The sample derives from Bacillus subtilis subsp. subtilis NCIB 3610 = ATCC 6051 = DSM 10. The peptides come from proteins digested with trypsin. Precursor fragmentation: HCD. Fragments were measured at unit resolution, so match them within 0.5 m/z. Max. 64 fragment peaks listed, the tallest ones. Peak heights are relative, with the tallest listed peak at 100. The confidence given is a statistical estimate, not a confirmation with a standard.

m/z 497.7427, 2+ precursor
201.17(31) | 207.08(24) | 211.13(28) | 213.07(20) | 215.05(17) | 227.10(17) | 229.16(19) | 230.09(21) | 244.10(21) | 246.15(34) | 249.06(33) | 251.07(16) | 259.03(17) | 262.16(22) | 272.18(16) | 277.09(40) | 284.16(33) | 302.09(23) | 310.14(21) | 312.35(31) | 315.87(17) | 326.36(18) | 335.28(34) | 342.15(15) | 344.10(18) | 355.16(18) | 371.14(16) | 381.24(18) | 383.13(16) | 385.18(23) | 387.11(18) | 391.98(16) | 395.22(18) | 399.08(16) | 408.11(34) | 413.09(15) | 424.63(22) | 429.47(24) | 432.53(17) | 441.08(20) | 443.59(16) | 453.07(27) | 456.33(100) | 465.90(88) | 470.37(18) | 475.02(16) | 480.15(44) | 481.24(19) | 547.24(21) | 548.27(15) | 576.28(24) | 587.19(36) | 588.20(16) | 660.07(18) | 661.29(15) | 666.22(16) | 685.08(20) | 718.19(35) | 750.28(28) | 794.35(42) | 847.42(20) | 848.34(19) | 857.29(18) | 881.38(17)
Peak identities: 229.16 [y2-NH3 or y4(2+)], 246.15 [y2], 249.06 [a2], 259.03 [b2-H2O], 277.09 [b2], 408.11 [b3], 456.33 [y4], 587.19 [y5], 588.20 [y5 M+1], 718.19 [y6], 847.42 [y7]
Rank 1: M[+15.9949]EMMPLVK (99%)
Modified residues: oxidation on M1 | Elemental formula: C42H75N9O12S3 | Monoisotopic mass: 993.4697 Da | Precursor mass error: +1.1 ppm | Explained intensity: 25% | Backbone bonds with an ion: 5 of 7 | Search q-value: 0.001 | Protein: L-glutamine--4-(methylsulfanyl)-2-oxobutanoate aminotransferase (mtnE, O31665) | Residues: 142-149 | Taxon: Bacillus subtilis | Order not fixed by the main ion series: P5-L6, V7-K8